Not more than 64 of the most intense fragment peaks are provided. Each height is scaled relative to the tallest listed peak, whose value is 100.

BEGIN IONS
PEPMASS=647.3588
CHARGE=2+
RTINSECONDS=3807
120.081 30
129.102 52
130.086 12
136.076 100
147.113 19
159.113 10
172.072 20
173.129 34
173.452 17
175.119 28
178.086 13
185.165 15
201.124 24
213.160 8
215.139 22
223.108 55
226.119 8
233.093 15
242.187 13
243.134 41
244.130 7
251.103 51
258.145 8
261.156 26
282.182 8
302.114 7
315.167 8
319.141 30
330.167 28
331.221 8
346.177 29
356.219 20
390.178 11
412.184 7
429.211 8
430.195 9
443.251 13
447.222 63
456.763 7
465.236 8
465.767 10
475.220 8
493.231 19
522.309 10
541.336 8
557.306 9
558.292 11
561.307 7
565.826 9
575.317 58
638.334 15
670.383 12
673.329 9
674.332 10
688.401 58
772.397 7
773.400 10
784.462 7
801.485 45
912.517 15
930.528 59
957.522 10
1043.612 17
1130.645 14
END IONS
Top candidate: YSIEIIKGENK
Chance of being right: 0.99
Monoisotopic mass: 1292.6976 Da
Bond coverage: 9 of 10
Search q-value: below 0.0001
From protein: Uncharacterized protein (HMPREF0397_1599, D5REG4)
Neutral mass: 1292.703 Da
Stretches of unproven order: G8-E9
Peak identities: 136.08 Imm-Y, 447.22 y4, 930.53 y8, 575.32 y5, 688.40 y6, 223.11 a2, 129.10 y1-H2O, 251.10 b2, 801.49 y7, 243.13 int IE, 173.13 int SI-CO, 346.18 b3-H2O, 330.17 int SIE, 261.16 y2, 201.12 int SI, 215.14 int IE-CO, 356.22 int IEI, 147.11 y1, 493.23 b4, 1043.61 y9, 233.09 b2-H2O, 912.52 y8-H2O, 1130.65 y10, 242.19 int IK, 443.25 int SIEI, 670.38 y6-H2O, 130.09 y1-NH3, 558.29 y5-NH3, 465.77 y8++, 522.31 y9++, 557.31 y5-H2O, 430.20 y4-NH3, 565.83 y10++, 475.22 b4-H2O, 465.24 a4, 315.17 int KGE, 429.21 y4-H2O, 244.13 y2-NH3, 456.76 y8-H2O++, 784.46 y7-NH3

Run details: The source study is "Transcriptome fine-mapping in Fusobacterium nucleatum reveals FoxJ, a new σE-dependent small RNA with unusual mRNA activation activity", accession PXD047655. The sample comes from Fusobacterium nucleatum subsp. nucleatum ATCC 23726. Sample details: strain: ATCC 23726; material: cells; genome: NZ_CP028109.1. The digesting enzyme was trypsin. Data were collected with HCD fragmentation on Orbitrap Fusion.